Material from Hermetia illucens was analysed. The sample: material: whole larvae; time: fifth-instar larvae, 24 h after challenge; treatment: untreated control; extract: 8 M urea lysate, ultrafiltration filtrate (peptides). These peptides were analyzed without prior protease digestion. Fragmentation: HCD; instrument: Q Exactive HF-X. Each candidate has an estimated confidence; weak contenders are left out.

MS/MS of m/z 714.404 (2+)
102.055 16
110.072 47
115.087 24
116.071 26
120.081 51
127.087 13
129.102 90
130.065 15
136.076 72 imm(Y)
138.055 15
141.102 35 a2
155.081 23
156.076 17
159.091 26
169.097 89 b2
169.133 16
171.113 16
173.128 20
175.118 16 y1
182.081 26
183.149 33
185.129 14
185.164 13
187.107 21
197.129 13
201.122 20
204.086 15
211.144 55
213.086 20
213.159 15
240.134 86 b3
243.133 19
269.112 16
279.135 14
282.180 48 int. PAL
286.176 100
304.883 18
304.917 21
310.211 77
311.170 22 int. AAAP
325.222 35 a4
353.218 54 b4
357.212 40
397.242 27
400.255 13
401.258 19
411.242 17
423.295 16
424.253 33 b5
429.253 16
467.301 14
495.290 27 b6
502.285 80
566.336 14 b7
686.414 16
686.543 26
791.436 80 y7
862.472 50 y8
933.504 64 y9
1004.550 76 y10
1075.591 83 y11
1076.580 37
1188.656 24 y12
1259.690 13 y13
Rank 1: APALAAAAPLTYAAR (99%)
Theoretical neutral mass: 1426.7932 Da; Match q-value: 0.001; Precursor neutral mass: 1426.793 Da; Order not shown by the fragments: A1-P2, P9-A14